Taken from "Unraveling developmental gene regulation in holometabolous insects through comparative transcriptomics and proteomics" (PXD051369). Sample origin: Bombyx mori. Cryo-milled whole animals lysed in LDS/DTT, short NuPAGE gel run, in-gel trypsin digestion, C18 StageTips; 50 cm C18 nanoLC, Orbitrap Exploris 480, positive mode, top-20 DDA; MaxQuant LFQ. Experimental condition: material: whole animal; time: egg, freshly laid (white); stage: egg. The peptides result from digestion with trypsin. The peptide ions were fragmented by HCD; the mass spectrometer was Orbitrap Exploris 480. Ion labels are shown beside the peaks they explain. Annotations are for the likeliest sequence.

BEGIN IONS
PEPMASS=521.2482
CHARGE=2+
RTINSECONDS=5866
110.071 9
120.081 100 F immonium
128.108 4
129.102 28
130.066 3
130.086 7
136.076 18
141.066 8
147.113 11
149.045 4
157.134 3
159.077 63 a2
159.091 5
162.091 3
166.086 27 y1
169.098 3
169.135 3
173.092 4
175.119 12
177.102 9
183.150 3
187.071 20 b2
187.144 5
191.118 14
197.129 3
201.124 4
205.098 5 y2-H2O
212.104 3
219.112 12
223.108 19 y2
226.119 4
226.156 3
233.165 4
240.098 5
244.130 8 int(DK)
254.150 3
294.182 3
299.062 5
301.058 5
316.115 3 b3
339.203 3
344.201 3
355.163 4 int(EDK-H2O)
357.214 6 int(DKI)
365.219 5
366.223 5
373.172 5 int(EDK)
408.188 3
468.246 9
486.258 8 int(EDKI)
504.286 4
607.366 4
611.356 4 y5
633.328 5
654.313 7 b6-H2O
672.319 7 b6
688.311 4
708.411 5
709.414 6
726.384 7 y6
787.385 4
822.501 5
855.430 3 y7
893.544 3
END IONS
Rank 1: DAEDKIFGF (prob. 99%)
Modifications: none; Formula: C48H68N10O16; Calculated monoisotopic mass: 1040.4815 Da; Error: +0.4 ppm; Intensity explained: 51%; Protein match: Fumarylacetoacetase (693082, Q2F699); Position in protein: 222-230; Stretches of unproven order: D1-A2, K5-I6